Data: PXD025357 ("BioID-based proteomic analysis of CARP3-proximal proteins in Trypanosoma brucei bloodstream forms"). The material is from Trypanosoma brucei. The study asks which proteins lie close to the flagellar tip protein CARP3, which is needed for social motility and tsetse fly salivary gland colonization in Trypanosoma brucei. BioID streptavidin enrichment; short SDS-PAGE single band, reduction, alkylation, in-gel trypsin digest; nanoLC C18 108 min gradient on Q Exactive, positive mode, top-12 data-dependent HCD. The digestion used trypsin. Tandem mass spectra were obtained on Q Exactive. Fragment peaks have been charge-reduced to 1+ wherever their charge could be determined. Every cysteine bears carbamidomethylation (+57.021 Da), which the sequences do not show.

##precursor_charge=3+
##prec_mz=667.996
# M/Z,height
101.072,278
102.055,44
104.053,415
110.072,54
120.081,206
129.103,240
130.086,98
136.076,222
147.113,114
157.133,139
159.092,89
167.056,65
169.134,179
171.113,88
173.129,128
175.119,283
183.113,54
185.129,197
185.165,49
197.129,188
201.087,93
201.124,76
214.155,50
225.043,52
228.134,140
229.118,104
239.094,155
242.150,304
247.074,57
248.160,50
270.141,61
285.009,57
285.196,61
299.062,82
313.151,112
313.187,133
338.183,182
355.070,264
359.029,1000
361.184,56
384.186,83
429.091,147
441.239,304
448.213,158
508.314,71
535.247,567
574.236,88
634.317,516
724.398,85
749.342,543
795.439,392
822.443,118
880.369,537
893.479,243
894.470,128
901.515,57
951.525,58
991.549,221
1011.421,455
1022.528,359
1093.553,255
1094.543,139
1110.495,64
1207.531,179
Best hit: LAVQPSQAPVMMDVSSGER (confidence 98%)
Mods: none | Intensity explained: 51% | Backbone bonds with an ion: 12 of 18 | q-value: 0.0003 | Protein match: Mitochondrial RNA binding protein (Tb08.26A17.830, D6XL11) | Order taken from the database: L1-A2, V3-Q7, G17-E18
Marked peaks:
y5: 535.247
y7: 749.342
y8: 880.369
y6: 634.317
y9: 1011.421
Imm-M: 104.053
b8: 795.439
y1: 175.119
Imm-Q: 101.072
b10: 991.549
b2: 185.129
internal PV: 197.129
y11: 1207.531
internal PV-CO: 169.134
y4: 448.213
internal VQ: 228.134
a2: 157.133
internal QPS: 313.151
internal AV: 171.113
internal PVMMD: 574.236
b7: 724.398
internal PSQA: 384.186
y10: 1110.495
internal MD: 247.074
y3: 361.184
Imm-E: 102.055